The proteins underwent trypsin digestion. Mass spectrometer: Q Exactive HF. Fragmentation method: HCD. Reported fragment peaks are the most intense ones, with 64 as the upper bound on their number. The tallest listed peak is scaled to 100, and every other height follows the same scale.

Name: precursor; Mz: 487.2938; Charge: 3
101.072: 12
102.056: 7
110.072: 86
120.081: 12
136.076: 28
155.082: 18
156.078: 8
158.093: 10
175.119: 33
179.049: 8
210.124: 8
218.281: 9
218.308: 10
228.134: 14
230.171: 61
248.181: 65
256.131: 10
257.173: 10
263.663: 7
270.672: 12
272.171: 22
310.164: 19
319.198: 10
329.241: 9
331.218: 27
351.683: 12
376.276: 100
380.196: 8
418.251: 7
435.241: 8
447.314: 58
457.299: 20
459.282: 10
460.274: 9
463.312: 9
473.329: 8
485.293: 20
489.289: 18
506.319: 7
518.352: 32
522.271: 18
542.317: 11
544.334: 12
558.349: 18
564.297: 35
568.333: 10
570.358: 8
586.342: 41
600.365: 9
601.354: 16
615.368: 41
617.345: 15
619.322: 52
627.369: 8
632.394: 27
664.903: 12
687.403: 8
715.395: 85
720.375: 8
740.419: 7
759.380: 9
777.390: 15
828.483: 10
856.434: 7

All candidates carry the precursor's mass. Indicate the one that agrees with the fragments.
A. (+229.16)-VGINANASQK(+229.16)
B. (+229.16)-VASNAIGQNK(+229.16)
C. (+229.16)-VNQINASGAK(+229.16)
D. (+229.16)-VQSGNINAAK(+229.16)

Option D. Looking at matched b and y ions, we get 2 for A, 3 for B, 3 for C and 10 for D.

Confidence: near certain, 99%
Ion assignments: immonium Q 101.07; whole tag 230.17; b1 329.24; y1 376.28; y2 447.31; b2 457.30; y3 518.35; b3 544.33; b4 601.35; y4-17 615.37; y4 632.39; a5 687.40; b5 715.40; b6 828.48
Probable co-eluting peptide: (+229.16)-TPGTPGTPSYPR, charge 3, m/z 487.26; its peaks: y1 175.12; y2 272.17; b3 485.29; y4 522.27; b4 586.34; y5 619.32; y6 720.38; b6 740.42; y7 777.39